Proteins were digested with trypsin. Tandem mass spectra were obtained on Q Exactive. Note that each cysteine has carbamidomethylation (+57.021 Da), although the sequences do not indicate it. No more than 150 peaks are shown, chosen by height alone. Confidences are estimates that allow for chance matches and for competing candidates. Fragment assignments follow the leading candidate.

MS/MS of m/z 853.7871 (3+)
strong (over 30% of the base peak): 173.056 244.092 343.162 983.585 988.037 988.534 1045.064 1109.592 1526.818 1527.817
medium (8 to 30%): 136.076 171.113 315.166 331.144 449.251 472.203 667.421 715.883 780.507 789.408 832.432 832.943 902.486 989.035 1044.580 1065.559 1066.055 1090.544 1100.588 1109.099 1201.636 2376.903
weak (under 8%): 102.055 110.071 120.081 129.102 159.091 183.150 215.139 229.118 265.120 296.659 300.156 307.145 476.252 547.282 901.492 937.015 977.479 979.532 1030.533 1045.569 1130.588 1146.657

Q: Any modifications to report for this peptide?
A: Yes, modified as follows: carbamylation on the N-terminus.

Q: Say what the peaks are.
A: y17++ isotope (988.534); b2 (244.092); y17++ (988.037); y13 (1526.818); b1 (173.056); b3 (343.162); y13 isotope (1527.817); b4 (472.203); y17++ 2nd isotope (989.035); y19-NH3++ (1100.588); a3 (315.166); y19++ (1109.099); y6 (667.421); y7 (780.507); y3++ (171.113); internal PLTH (449.251); y18++ (1044.580); immonium Y (136.076); y1-H2O (129.102); immonium H (110.071); b10 (1130.588); internal VE (229.118); internal AVE (300.156); y17-NH3++ (979.532); immonium E (102.055); internal LT (215.139)

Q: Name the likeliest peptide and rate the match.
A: [Carbamyl]-EAVELPLTHPELYEDIGIRPPK
How sure: fairly high, 90%

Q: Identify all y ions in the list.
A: y3, y6, y7, y13, y17, y18 and y19.

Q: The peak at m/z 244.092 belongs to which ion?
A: m/z 244.092 is b2: the first 2 residues (EA), charge 1+.

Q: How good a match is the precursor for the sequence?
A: Compared with the calculated m/z (853.7866), the error amounts to +0.6 ppm.